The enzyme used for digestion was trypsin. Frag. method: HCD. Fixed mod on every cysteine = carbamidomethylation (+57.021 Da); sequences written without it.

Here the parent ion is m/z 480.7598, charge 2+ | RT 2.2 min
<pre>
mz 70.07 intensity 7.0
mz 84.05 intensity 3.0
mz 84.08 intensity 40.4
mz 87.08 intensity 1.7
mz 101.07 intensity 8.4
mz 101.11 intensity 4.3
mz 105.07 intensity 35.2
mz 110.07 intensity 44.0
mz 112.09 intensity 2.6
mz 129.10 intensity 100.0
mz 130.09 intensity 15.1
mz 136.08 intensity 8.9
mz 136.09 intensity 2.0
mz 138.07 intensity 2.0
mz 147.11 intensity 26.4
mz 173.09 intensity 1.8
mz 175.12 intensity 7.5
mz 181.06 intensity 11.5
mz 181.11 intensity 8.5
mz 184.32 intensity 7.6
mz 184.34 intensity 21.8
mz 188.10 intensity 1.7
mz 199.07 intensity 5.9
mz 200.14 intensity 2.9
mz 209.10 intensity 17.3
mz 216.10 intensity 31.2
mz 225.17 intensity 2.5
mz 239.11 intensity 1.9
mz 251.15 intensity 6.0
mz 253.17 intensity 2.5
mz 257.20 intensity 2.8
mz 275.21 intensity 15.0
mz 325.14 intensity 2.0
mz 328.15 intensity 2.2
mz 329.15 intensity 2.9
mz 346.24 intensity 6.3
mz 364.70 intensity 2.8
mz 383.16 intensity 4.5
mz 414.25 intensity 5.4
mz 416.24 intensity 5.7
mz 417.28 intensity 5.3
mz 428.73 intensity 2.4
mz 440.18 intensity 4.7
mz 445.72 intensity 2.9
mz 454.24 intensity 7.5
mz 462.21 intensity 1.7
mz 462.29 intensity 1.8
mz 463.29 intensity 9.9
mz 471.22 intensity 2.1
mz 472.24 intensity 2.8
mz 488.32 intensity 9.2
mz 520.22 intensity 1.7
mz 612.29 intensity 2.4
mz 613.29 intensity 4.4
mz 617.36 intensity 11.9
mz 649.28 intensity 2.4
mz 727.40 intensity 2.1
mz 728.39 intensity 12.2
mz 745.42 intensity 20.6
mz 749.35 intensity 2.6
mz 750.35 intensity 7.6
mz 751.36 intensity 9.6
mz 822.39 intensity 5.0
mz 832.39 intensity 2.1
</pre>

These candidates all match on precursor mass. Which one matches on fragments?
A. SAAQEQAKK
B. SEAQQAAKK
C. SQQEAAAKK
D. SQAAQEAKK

Candidate C.

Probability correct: 99%
Assigned peaks: 84.05 -> imm. E-H2O | 84.08 -> imm. K-NH3 | 101.07 -> imm. Q | 101.11 -> imm. K | 129.10 -> y1-H2O | 130.09 -> y1-NH3 | 147.11 -> y1 | 188.10 -> a2 | 199.07 -> b2-NH3 | 216.10 -> b2 | 257.20 -> y2-H2O | 275.21 -> y2 | 346.24 -> y3 | 364.70 -> y7-NH3++ | 417.28 -> y4 | 428.73 -> y8-NH3++ | 472.24 -> precursor-NH3++ | 488.32 -> y5 | 617.36 -> y6 | 728.39 -> y7-NH3 | 745.42 -> y7